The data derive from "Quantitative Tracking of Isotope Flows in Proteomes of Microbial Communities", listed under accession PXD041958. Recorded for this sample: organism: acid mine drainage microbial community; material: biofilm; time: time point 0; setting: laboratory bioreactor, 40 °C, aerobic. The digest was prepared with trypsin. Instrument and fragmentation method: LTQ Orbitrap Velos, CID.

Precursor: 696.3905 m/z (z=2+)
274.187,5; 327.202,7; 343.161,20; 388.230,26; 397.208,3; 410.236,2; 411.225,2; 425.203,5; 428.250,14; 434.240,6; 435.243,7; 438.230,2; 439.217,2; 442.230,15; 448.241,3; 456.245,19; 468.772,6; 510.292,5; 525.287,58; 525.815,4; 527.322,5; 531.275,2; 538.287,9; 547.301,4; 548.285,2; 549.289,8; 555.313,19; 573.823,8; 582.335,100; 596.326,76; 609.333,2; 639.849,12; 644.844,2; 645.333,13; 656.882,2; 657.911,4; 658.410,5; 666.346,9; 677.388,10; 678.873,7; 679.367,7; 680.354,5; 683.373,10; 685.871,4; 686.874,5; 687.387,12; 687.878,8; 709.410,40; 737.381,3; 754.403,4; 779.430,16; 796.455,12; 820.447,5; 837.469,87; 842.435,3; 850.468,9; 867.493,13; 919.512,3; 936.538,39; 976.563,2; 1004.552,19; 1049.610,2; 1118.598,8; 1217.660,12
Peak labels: {"274.187": "y(2) +VR", "388.230": "y(3) +N", "525.287": "y(4) +H", "596.326": "y(5) +A", "709.410": "y(6) +I", "837.469": "y(7) +Q", "936.538": "y(8) +V", "468.772": "y(8)(2+)", "582.335": "y(10)(2+) +NL", "639.849": "y(11)(2+) +D", "343.161": "b(3) +IDN", "456.245": "b(4) +L", "555.313": "b(5) +V", "683.373": "b(6) +Q", "796.455": "b(7) +I", "867.493": "b(8) +A", "1004.552": "b(9) +H", "1118.598": "b(10) +N", "1217.660": "b(11) +V", "609.333": "b(11)(2+)", "820.447": "y(7)-17", "919.512": "y(8)-17", "573.823": "y(10)-17(2+)", "438.230": "b(4)-18", "439.217": "b(4)-17", "538.287": "b(5)-17", "666.346": "b(6)-17", "779.430": "b(7)-17", "850.468": "b(8)-17", "428.250": "a(4)", "527.322": "a(5)", "976.563": "a(9)", "687.387": "parent-18(2+)", "687.878": "parent-17(2+)", "327.202": "int. NLV", "442.230": "int. DNLV"}
Call: IDNLVQIAHNVR (99%)
Modifications: none; Formula: C60H102N20O18; Calculated monoisotopic mass: 1390.7681 Da; Matched intensity: 84%